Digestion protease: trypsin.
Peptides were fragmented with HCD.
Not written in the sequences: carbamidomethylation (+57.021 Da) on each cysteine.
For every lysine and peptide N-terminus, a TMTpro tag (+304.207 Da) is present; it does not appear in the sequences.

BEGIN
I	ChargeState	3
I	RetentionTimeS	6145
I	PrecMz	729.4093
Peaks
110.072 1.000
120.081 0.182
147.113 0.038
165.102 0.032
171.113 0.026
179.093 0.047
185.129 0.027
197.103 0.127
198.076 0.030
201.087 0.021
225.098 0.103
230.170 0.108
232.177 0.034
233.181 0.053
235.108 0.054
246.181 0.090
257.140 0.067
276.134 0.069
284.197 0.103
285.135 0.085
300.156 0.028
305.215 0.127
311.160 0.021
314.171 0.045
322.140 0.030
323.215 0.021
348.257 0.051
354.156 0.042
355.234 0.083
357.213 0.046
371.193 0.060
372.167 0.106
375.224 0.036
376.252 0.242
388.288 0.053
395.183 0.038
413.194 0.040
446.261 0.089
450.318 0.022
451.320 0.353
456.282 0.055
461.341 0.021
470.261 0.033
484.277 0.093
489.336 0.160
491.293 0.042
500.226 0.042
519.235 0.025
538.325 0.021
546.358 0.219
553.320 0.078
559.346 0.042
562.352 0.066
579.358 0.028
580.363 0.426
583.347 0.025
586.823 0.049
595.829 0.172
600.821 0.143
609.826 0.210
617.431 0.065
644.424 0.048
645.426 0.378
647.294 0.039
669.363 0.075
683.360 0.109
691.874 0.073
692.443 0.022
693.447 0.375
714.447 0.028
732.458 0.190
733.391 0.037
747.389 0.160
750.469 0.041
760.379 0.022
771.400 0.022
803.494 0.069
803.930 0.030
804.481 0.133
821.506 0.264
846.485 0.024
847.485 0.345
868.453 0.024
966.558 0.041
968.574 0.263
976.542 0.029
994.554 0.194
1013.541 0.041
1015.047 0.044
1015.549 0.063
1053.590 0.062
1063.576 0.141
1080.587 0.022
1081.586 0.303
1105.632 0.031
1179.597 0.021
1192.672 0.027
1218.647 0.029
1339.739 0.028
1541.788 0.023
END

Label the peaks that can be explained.
451.320 (y1 +K), 580.363 (y2 +E), 693.447 (y3 +I), 821.506 (y4 +Q), 968.574 (y5 +F), 1105.632 (y6 +H), 553.320 (y6 2+), 1192.672 (y7 +S), 1339.739 (y8 +F), 1541.788 (y10 +SN(deam)), 771.400 (y10 2+), 376.252 (b1 +A), 489.336 (b2 +L), 546.358 (b3 +G), 645.426 (b4 +V), 732.458 (b5 +S), 847.485 (b6 +N(deam)), 994.554 (b7 +F), 1081.586 (b8 +S), 1218.647 (b9 +H), 609.826 (b9 2+), 683.360 (b10 2+ +F), 747.389 (b11 2+ +Q), 803.930 (b12 2+ +I), 868.453 (b13 2+ +E), 562.352 (y2-H2O), 803.494 (y4-H2O), 804.481 (y4-NH3), 714.447 (b5-H2O), 976.542 (b7-H2O), 1063.576 (b8-H2O), 600.821 (b9-H2O 2+), 348.257 (a1), 461.341 (a2), 617.431 (a4), 966.558 (a7), 1053.590 (a8), 171.113 (int(LG)), 197.103 (int(SH-CO)), 225.098 (int(SH)), 235.108 (int(FS)), 257.140 (int(HF-CO)), 276.134 (int(FQ)), 285.135 (int(HF)), 354.156 (int(FSH-H2O)), 357.213 (int(LGVS)), 371.193 (int(QIE)), 372.167 (int(FSH)), 413.194 (int(HFQ)), 500.226 (int(SHFQ)), 519.235 (int(FSHF)), 110.072 (H immonium), 120.081 (F immonium), 305.215 (tag ion)

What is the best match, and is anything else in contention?
ALGVSN(deam)FSHFQIEK
Match probability: 99%

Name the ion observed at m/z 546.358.
m/z 546.358 is identified as b3, representing the first 3 residues (ALG), charge 1+.